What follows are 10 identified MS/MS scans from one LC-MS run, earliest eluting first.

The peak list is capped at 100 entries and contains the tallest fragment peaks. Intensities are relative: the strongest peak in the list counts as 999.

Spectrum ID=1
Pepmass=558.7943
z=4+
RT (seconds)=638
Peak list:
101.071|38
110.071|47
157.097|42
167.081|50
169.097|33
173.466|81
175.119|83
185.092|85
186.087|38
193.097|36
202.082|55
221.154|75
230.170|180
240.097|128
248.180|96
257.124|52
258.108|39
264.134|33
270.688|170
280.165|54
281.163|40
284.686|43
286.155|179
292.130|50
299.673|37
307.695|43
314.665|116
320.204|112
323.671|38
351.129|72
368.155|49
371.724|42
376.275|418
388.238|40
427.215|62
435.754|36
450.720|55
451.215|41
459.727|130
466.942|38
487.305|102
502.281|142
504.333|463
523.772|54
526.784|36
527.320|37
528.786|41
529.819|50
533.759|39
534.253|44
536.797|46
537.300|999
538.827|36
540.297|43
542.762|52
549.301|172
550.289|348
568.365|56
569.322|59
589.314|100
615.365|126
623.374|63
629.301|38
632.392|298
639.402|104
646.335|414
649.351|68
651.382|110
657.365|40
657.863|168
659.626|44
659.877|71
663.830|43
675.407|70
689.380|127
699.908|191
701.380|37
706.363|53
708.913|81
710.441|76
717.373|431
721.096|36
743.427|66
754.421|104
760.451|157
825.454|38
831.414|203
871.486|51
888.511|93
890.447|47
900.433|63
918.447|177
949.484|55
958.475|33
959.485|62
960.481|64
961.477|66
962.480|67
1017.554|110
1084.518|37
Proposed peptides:
  [TMT6plex]-GTNSGANSPSIEQQQQK[TMT6plex]	secure, 99%
Peak assignments: y1+ (376.275), y2+ (504.333), y3+ (632.392), y4+ (760.451), y5+ (888.511), y6+ (1017.554), y9++ (657.863), y10++ (701.380), b2+ (388.238), b3+ (502.281), b4+ (589.314), b5+ (646.335), b6+ (717.373), b7+ (831.414), b8+ (918.447), y2-NH3+ (487.305), y3-NH3+ (615.365), y4-NH3+ (743.427), y5-NH3+ (871.486), y9-NH3++ (649.351), b8-H2O+ (900.433), b10-H2O+ (1084.518), a6+ (689.380), a8+ (890.447), PSIE internal (427.215), Imm-Q (101.071), cleaved tag (230.170)

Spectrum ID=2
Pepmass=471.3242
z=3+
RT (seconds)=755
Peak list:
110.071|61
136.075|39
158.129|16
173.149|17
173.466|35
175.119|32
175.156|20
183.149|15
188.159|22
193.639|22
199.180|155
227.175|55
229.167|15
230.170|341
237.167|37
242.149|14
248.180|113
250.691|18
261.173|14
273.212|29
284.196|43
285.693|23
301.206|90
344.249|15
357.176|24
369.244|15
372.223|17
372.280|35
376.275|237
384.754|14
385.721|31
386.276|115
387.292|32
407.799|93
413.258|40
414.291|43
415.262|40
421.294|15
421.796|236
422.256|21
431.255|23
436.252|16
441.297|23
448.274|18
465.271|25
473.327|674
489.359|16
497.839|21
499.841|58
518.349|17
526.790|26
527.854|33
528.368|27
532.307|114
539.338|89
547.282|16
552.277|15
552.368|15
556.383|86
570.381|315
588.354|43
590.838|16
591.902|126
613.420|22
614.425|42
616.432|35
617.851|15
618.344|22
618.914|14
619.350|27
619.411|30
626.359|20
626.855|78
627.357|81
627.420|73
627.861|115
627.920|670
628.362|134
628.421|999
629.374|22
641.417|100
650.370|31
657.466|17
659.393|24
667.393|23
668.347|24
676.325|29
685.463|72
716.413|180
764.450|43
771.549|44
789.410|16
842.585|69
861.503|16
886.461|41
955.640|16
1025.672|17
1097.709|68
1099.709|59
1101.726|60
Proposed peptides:
  [TMT6plex]-ALK[TMT6plex]APPK[TMT6plex]	secure, 99%
Peak assignments: y1+ (376.275), y2+ (473.327), y2++ (237.167), y3+ (570.381), y3++ (285.693), y4+ (641.417), y5++ (499.841), y6++ (556.383), b1+ (301.206), b2+ (414.291), b3+ (771.549), b3++ (386.276), b4+ (842.585), b4++ (421.796), y3-H2O+ (552.368), a1+ (273.212), cleaved tag (230.170)

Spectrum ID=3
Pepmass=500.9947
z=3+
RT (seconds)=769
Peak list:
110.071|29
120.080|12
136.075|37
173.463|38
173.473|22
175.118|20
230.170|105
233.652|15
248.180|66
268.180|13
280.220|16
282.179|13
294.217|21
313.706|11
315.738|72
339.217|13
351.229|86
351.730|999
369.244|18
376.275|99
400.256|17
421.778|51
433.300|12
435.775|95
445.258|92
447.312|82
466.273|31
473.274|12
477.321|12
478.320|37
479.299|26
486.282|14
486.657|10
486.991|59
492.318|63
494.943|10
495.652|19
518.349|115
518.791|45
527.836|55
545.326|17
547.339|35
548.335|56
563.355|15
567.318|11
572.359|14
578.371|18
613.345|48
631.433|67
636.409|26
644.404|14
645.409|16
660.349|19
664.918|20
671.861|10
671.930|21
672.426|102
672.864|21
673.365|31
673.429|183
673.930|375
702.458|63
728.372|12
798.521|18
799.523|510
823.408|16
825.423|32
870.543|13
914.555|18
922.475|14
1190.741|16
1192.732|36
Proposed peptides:
  [TMT6plex]-K[TMT6plex]DPALAAK[TMT6plex]	secure, 99%
Peak assignments: y1+ (376.275), y2+ (447.312), y3+ (518.349), y4+ (631.433), y7+ (914.555), b1++ (294.217), b2+ (702.458), b2++ (351.730), b3++ (400.256), b4+ (870.543), b4++ (435.775), b5++ (492.318), b6++ (527.836), b7++ (563.355), PAL internal (282.179), cleaved tag (230.170)
Probable co-eluting peptide: [TMT6plex]-RPPPPDFPPPR/3 at m/z 501.29, with y1+ (175.118), y4+ (466.273), y5+ (613.345), y6+ (728.372), y7+ (825.423), y8+ (922.475)

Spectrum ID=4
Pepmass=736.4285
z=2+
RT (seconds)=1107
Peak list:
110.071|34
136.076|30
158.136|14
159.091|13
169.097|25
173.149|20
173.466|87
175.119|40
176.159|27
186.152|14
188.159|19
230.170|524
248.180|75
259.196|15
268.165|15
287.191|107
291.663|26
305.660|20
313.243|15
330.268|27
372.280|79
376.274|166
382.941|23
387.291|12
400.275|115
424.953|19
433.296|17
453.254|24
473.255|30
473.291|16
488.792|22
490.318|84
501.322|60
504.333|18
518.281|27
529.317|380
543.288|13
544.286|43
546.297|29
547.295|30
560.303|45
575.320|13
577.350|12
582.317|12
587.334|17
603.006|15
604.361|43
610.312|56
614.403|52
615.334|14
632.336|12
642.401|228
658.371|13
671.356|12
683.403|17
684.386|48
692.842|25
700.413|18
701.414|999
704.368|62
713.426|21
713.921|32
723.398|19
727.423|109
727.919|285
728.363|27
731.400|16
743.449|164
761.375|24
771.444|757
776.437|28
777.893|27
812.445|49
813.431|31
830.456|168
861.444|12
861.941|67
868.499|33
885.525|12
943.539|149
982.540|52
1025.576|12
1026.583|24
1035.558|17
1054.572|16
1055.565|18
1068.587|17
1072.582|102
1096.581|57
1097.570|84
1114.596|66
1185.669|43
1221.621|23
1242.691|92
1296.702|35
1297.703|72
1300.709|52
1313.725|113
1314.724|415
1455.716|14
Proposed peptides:
  [TMT6plex]-GLELEPNNK[TMT6plex]	secure, 99%
Peak assignments: y1+ (376.274), y2+ (490.318), y3+ (604.361), y4+ (701.414), y5+ (830.456), y6+ (943.539), y7+ (1072.582), y8+ (1185.669), b1+ (287.191), b2+ (400.275), b3+ (529.317), b4+ (642.401), b5+ (771.444), b6+ (868.499), b7+ (982.540), b8+ (1096.581), y2-NH3+ (473.291), y3-NH3+ (587.334), y4-H2O+ (683.403), y4-NH3+ (684.386), y5-H2O+ (812.445), y5-NH3+ (813.431), y7-H2O+ (1054.572), y7-NH3+ (1055.565), a1+ (259.196), a2+ (372.280), a3+ (501.322), a4+ (614.403), a5+ (743.449), a8+ (1068.587), parent-H2O++ (727.423), parent-NH3++ (727.919), cleaved tag (230.170)

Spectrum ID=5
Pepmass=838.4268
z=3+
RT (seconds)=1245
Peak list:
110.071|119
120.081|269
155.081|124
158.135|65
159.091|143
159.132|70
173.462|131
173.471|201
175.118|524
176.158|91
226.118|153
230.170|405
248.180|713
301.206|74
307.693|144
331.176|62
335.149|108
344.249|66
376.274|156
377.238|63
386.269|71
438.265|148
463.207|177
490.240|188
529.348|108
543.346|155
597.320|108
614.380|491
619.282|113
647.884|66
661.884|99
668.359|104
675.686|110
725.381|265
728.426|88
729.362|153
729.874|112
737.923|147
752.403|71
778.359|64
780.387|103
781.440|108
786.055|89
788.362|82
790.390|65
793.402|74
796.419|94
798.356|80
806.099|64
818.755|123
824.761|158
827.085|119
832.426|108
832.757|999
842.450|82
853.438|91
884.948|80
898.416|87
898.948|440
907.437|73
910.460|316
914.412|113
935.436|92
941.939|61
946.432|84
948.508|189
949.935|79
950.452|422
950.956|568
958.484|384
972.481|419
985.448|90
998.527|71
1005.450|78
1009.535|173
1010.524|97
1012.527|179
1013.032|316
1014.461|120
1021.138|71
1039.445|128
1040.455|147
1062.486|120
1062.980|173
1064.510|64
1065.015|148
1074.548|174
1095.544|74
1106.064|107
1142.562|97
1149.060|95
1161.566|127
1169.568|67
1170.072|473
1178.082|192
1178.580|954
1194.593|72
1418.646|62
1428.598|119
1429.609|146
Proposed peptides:
  [TMT6plex]-RLDNK[TMT6plex]PYESFGEEWER	secure, 99%
Peak assignments: y1+ (175.118), y3+ (490.240), y4+ (619.282), y8+ (1039.445), y11+ (1428.598), y13++ (950.452), y15++ (1064.510), b1+ (386.269), b3+ (614.380), b3++ (307.693), b4+ (728.426), b5++ (543.346), b8++ (737.923), b9++ (781.440), b13++ (1012.527), b15++ (1170.072), y13-NH3++ (941.939), b15-NH3++ (1161.566), parent-H2O+++ (832.426), parent-NH3+++ (832.757), Imm-F (120.081), Imm-W (159.091), cleaved tag (230.170), y13++ M+1 (950.956), b13++ M+1 (1013.032), y8+ M+1 (1040.455), y15++ M+1 (1065.015), y11+ M+1 (1429.609)

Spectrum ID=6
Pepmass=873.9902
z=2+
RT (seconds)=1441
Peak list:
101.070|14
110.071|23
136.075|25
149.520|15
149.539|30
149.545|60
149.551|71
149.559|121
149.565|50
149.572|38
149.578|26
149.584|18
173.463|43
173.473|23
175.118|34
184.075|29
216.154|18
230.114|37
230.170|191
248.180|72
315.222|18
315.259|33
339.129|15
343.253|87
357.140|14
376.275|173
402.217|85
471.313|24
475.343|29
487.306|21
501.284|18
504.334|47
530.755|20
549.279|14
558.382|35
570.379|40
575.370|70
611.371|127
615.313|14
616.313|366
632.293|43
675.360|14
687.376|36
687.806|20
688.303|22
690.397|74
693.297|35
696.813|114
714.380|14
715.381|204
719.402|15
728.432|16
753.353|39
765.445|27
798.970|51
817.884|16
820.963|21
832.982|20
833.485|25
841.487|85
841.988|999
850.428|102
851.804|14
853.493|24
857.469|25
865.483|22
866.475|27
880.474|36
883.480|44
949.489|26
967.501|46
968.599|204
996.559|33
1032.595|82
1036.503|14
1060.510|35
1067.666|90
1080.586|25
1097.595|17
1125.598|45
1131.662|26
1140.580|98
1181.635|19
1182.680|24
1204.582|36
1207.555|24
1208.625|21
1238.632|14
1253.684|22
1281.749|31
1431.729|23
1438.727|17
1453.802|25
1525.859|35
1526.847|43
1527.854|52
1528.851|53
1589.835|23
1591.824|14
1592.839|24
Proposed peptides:
  [TMT6plex]-GDVDVPALEM[Oxidation]VK[TMT6plex]	secure, 99%
Peak assignments: y1+ (376.275), y2+ (475.343), y7+ (1032.595), y8+ (1131.662), b2+ (402.217), b3+ (501.284), b4+ (616.313), b5+ (715.381), b8+ (996.559), b9+ (1125.598), y3-CH4SO+ (558.382), y7-CH4SO+ (968.599), y8-CH4SO+ (1067.666), b10-CH4SO+ (1208.625), a9+ (1097.595), parent-CH4SO++ (841.988), cleaved tag (230.170)

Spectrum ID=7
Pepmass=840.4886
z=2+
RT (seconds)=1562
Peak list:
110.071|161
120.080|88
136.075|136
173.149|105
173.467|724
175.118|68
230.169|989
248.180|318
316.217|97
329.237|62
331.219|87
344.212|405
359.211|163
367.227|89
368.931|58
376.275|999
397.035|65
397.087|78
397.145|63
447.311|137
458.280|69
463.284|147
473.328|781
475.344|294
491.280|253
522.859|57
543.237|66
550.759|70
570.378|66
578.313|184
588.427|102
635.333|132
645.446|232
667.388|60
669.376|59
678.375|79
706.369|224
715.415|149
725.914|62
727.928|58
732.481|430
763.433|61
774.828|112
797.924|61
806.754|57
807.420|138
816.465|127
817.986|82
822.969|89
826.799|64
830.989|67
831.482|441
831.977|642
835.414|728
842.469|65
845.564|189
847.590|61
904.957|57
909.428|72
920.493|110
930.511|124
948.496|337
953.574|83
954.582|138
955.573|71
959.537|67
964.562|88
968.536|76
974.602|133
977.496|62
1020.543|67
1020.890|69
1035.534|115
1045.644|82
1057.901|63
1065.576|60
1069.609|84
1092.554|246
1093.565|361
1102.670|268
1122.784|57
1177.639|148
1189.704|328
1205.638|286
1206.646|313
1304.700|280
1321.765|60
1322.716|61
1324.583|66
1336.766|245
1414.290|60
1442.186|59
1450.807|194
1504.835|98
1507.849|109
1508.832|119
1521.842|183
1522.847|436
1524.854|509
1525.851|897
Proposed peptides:
  [TMT6plex]-NFSGAEISGLVK[TMT6plex]	secure, 99%
Peak assignments: y1+ (376.275), y2+ (475.344), y3+ (588.427), y4+ (645.446), y5+ (732.481), y6+ (845.564), y7+ (974.602), y8+ (1045.644), y9+ (1102.670), y10+ (1189.704), y11+ (1336.766), b1+ (344.212), b2+ (491.280), b3+ (578.313), b4+ (635.333), b5+ (706.369), b6+ (835.414), b7+ (948.496), b8+ (1035.534), b9+ (1092.554), b10+ (1205.638), b11+ (1304.700), a1+ (316.217), a2+ (463.284), a5+ (678.375), a6+ (807.420), a10+ (1177.639), parent-H2O++ (831.482), parent-NH3++ (831.977), Imm-F (120.080), cleaved tag (230.169), b10+ M+1 (1206.646)

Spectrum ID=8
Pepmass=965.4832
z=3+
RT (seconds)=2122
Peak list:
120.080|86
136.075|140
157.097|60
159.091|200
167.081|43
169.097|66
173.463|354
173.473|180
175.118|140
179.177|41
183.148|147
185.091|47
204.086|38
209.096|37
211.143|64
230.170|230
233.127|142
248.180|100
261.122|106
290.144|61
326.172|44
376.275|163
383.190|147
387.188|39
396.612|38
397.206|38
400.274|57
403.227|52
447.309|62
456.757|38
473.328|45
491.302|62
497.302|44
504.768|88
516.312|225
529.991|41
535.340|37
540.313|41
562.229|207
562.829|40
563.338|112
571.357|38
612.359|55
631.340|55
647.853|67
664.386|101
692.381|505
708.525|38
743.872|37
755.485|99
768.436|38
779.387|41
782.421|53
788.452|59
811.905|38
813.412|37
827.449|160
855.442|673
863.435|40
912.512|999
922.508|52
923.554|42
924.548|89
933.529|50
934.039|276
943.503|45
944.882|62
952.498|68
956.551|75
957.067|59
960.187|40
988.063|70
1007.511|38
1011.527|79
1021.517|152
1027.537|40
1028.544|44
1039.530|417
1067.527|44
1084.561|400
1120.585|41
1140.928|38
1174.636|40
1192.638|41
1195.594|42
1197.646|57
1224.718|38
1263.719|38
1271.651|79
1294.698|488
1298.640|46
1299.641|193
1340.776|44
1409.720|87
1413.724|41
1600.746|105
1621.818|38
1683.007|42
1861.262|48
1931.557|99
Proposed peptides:
  [TMT6plex]-GLYEYPSPYWDPIGDPALDLIDR	secure, 99%
Peak assignments: y1+ (175.118), y2+ (290.144), y3+ (403.227), y4+ (516.312), y5+ (631.340), y8+ (912.512), y8++ (456.757), y9+ (1027.537), y10+ (1084.561), y11+ (1197.646), y12+ (1294.698), y12++ (647.853), y13+ (1409.720), b2+ (400.274), b3+ (563.338), b4+ (692.381), b5+ (855.442), b6+ (952.498), b7+ (1039.530), b9+ (1299.641), b11+ (1600.746), y10-NH3+ (1067.527), b7-H2O+ (1021.517), a3+ (535.340), a4+ (664.386), a5+ (827.449), a7+ (1011.527), a9+ (1271.651), PS-CO internal (157.097), PS-H2O internal (167.081), PA internal (169.097), PI-CO internal (183.148), PS internal (185.091), PI internal (211.143), YP-CO internal (233.127), YP internal (261.122), DPI internal (326.172), DPIG internal (383.190), DPAL internal (397.206), PYWD internal (562.229), Imm-Y (136.075), Imm-W (159.091), cleaved tag (230.170), y9+ M+1 (1028.544)

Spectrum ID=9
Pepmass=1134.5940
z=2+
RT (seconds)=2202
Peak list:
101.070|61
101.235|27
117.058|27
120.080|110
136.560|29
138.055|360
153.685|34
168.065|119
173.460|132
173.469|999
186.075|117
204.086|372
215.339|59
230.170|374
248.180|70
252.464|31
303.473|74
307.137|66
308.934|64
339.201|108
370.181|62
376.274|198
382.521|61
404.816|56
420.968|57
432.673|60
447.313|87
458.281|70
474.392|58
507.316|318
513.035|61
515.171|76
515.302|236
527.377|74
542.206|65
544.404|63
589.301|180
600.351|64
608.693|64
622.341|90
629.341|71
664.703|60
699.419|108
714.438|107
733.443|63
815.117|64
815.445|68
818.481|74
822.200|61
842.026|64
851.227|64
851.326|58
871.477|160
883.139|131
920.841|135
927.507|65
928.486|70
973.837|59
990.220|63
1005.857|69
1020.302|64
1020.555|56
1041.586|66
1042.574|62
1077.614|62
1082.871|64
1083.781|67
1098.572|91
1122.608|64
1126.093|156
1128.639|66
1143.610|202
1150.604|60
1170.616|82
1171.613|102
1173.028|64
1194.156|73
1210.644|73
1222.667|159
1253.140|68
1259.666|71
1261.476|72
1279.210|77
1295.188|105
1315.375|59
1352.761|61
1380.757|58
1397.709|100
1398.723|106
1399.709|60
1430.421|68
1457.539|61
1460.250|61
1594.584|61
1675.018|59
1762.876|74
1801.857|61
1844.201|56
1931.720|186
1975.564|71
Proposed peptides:
  [TMT6plex]-GLDNLEGIESLFEDMK[TMT6plex]	secure, 99%
Peak assignments: y1+ (376.274), y2+ (507.316), y3+ (622.341), y7+ (1098.572), y10+ (1397.709), b3+ (515.302), b4+ (629.341), b6+ (871.477), b7+ (928.486), b8+ (1041.586), b9+ (1170.616), parent-NH3++ (1126.093), Imm-F (120.080), cleaved tag (230.170), b9+ M+1 (1171.613), y10+ M+1 (1398.723)

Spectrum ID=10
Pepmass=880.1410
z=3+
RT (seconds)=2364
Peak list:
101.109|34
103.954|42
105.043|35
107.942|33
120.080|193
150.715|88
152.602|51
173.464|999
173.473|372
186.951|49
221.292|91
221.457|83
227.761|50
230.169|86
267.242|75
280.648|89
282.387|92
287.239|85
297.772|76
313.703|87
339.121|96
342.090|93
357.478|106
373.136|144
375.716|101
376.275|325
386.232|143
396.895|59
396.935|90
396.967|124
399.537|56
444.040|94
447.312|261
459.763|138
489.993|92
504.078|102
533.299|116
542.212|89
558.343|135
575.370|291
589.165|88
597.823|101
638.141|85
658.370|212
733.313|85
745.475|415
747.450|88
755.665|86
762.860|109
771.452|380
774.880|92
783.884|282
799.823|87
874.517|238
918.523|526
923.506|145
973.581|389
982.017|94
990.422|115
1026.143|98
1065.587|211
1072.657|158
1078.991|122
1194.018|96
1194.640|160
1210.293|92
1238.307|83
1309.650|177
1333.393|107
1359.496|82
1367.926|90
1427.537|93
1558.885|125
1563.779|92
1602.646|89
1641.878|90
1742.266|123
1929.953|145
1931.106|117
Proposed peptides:
  [TMT6plex]-GAAGTALFFEDQEVVEGLQAK[TMT6plex]	secure, 99%
Peak assignments: y1+ (376.275), y2+ (447.312), y3+ (575.370), y5+ (745.475), y6+ (874.517), y7+ (973.581), y8+ (1072.657), b6+ (658.370), b7+ (771.452), b8+ (918.523), b9+ (1065.587), b10+ (1194.640), b11+ (1309.650), y3-NH3+ (558.343), y15-H2O++ (982.017), EDQ internal (373.136), Imm-F (120.080), cleaved tag (230.169)

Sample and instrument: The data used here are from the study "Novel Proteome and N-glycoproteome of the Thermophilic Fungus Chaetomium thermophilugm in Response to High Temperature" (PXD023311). organism=Thermochaetoides thermophila. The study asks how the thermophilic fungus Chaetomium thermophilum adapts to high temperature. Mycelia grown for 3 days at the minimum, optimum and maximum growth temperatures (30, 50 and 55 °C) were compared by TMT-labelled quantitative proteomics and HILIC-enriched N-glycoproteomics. Sample conditions: strain: CGMCC 3.17990; material: mycelium; medium: CCM medium; time: 3 days growth; temperature: 30, 50 and 55 °C mixed in one TMT set; fraction: 13. Digestion enzyme: trypsin. Instrument: Q Exactive Plus (fragmentation by HCD).